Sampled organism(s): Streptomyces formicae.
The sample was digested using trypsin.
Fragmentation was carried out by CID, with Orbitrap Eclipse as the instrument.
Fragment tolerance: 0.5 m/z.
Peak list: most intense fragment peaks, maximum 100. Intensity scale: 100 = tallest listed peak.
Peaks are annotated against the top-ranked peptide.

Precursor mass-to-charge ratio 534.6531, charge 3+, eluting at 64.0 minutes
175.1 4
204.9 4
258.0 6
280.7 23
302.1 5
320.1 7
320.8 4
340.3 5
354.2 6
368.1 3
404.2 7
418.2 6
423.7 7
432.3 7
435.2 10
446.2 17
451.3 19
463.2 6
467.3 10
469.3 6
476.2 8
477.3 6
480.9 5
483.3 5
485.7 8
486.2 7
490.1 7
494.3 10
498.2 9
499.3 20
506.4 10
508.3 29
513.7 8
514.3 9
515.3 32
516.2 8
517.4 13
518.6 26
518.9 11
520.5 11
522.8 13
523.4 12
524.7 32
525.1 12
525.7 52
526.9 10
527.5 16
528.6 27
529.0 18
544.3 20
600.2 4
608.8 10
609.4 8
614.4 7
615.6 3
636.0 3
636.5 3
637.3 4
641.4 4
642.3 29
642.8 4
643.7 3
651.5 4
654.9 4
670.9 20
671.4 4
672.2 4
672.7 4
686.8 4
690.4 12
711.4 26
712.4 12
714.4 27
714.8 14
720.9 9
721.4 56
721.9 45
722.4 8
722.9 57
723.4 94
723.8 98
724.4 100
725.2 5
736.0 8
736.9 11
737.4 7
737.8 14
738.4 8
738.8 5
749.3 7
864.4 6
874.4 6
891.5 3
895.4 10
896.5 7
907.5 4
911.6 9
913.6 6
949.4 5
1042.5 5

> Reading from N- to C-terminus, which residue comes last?
R = arginine.

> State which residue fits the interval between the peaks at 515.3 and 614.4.
The residue mass of valine (V) is 99.1, which matches the gap of 99.1.

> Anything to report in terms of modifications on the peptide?
Yes. To be listed: a TMTpro tag on the N-terminus.

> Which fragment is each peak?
[(175.1, "y1"), (280.7, "b2^2"), (404.2, "b1"), (418.2, "y4"), (446.2, "b5^2"), (498.2, "y5-NH3"), (515.3, "y5"), (516.2, "y5+i"), (529.0, "p-H2O^3"), (544.3, "b7^2"), (614.4, "y6"), (615.6, "y6+i"), (642.3, "b9^2"), (670.9, "b10^2"), (690.4, "b3-NH3"), (711.4, "y7"), (712.4, "y7+i"), (714.4, "b11^2"), (891.5, "b5"), (895.4, "y9"), (1042.5, "y10")]

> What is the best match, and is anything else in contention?
[TMTpro]-VRFPSPVPVGSR
P(correct): 0.99

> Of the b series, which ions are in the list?
b1, b2, b5, b7, b9, b10 and b11.

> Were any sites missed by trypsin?
Missed cleavages: 1; C-terminal to R2.